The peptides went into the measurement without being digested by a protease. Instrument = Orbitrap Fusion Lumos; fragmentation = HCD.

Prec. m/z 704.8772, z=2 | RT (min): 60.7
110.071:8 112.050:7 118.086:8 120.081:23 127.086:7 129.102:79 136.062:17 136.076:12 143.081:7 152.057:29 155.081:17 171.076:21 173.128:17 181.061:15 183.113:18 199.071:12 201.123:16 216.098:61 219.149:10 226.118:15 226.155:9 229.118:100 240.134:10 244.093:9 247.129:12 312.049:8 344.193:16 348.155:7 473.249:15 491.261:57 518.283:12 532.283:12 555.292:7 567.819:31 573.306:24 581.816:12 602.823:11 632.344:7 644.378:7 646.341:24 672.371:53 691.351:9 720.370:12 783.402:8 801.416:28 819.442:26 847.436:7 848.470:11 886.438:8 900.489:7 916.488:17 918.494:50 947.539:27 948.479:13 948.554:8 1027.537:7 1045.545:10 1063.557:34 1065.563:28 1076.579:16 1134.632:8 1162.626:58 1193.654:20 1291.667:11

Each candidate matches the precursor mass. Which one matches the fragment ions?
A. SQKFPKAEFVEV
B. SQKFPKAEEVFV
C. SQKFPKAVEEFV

A, that is, SQKFPKAEFVEV. b and y ions that find a matching peak: 15 for A, 11 for B and 9 for C.

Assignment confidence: 99%
Peak annotations: 118.086 is y1 +V, 247.129 is y2 +E, 918.494 is y8, 1065.563 is y9 +F, 1193.654 is y10 +K, 216.098 is b2 +SQ, 344.193 is b3 +K, 491.261 is b4 +F, 916.488 is b8, 1063.557 is b9 +F, 532.283 is b9(2+), 1162.626 is b10 +V, 581.816 is b10(2+), 1291.667 is b11 +E, 646.341 is b11(2+), 229.118 is y2-H2O, 900.489 is y8-H2O, 199.071 is b2-NH3, 473.249 is b4-H2O, 1045.545 is b9-H2O, 573.306 is b10-NH3(2+), 1134.632 is a10, 226.155 is internal-PK, 348.155 is internal-AEF, 672.371 is internal-PKAEFV, 120.081 is imm. F